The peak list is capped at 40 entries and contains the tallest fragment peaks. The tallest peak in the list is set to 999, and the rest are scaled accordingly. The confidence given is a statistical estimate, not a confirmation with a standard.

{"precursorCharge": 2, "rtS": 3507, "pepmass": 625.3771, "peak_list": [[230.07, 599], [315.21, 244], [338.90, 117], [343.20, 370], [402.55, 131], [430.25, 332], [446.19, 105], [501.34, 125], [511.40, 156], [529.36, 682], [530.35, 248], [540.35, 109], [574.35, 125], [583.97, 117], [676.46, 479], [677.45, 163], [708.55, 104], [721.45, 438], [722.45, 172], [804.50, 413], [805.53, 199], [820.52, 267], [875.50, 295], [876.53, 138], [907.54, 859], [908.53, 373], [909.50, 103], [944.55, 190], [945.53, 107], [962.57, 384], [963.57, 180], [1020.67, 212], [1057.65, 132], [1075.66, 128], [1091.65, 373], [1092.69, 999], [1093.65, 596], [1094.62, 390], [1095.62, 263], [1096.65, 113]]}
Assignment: [TMT6plex]-LSVFQASLR
Certainty: almost certain
Competing matches: none
Modified residues: a TMT 6/10/11-plex tag on the N-terminus
Bonds covered: 8 of 8
Protein: AAA+ ATPase domain-containing protein (PCAL00307_LOCUS14147, A0A7S3ZZS0)
Precursor neutral mass: 1248.740 Da
Order taken from the database: none
Annotated peaks: 315.21 is a1 | 343.20 is b1 | 430.25 is b2 | 446.19 is y4 | 501.34 is a3 | 511.40 is b3-H2O | 529.36 is b3 | 530.35 is b3 isotope | 574.35 is y5 | 676.46 is b4 | 677.45 is b4 isotope | 721.45 is y6 | 722.45 is y6 isotope | 804.50 is b5 | 805.53 is b5 isotope | 820.52 is y7 | 875.50 is b6 | 876.53 is b6 isotope | 907.54 is y8 | 908.53 is y8 isotope | 944.55 is b7-H2O | 962.57 is b7 | 963.57 is b7 isotope | 1057.65 is b8-H2O | 1075.66 is b8

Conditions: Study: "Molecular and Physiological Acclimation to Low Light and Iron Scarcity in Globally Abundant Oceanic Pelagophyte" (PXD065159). organism=Pelagomonas calceolata. Sample conditions: strain: CCMP1756; material: cells; medium: Aquil synthetic seawater; mixed conditions: iron replete, deplete and resupply at high and low light, day and night, plus pooled reference; fraction: 3. Enzyme used for proteolysis: trypsin. Peptides were fragmented with CID and the spectra were recorded on LTQ Orbitrap Velos. Low-resolution MS/MS; allow 0.5 m/z on fragment masses.